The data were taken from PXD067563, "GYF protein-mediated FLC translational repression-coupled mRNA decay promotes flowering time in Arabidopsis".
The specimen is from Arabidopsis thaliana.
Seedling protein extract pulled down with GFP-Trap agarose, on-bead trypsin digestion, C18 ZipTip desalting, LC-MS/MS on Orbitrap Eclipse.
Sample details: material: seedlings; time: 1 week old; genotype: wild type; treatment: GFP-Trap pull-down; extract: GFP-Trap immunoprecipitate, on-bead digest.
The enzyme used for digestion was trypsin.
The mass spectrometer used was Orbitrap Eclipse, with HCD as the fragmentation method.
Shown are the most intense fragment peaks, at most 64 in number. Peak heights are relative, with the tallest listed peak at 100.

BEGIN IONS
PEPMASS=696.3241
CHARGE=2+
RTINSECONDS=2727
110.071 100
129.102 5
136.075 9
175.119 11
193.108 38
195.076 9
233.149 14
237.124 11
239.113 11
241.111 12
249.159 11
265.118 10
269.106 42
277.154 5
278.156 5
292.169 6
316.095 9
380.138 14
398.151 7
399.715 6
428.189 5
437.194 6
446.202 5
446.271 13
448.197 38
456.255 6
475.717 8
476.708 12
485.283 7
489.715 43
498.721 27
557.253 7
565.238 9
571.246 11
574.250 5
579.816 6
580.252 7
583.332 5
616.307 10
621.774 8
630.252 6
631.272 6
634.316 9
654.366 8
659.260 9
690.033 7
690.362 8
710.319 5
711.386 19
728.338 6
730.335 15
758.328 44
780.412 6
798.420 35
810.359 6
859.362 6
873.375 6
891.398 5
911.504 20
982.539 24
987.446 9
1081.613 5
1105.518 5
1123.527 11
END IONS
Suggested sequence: HMEGFGVHTYTL
Probability: 99%
Modifications: none
Formula: C63H90N16O18S
Calculated mass: 1390.6340 Da
Explained intensity: 53%
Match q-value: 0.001
Observed mass: 1390.634 Da
Residues the ladder does not order: H1-M2, G4-G6, T11-L12
Fragment matches: 110.071 H immonium, 136.075 Y immonium, 233.149 y2, 237.124 int. TY-CO, 239.113 int. HT, 241.111 a2, 265.118 int. TY, 269.106 b2, 380.138 b3-H2O, 398.151 b3, 448.197 b8 2+, 489.715 b9-H2O 2+, 498.721 b9 2+, 571.246 b10-H2O 2+, 580.252 b10 2+, 616.307 y5-H2O, 621.774 b11-H2O 2+, 634.316 y5, 659.260 b6, 730.335 a7, 758.328 b7